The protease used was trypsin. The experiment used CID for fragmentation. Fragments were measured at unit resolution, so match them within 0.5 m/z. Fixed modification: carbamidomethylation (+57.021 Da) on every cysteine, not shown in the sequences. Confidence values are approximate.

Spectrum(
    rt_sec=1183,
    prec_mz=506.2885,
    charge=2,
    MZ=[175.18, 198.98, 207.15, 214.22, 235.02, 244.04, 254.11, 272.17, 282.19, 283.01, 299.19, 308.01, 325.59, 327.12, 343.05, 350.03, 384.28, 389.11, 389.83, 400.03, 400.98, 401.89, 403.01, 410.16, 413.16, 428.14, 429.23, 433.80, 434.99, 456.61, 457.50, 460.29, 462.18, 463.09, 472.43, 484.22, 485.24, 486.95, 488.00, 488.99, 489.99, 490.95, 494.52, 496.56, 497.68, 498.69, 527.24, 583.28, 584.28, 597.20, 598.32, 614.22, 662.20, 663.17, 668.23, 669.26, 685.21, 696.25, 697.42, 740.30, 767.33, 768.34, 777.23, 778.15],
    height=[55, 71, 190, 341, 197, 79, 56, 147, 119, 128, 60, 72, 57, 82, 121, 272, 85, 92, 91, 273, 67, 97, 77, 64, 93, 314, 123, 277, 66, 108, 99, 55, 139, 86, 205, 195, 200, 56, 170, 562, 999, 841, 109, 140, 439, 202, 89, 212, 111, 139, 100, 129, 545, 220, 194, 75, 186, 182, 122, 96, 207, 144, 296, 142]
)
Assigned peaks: 413.16 y3 +HEK, 484.22 y4 +A, 583.28 y5 +V, 696.25 y6 +L, 767.33 y7 +A, 384.28 y7^2, 433.80 y8^2 +V, 462.18 y9^2 +G, 244.04 b3 +SGV, 428.14 b5 +AL, 527.24 b6 +V, 410.16 b5-18, 496.56 p-18^2, 497.68 p-17^2, 429.23 b5+i
Proposed peptide: SGVALVAHEK isolated at M+1
Match confidence: 90%
PTMs: none | Formula: C44H75N13O14 | Calculated monoisotopic mass: 1009.5556 Da | Cleavages seen: 7 of 9 | Measured neutral mass: 1010.562 Da (M+1 peak) | Order taken from the database: H8-K10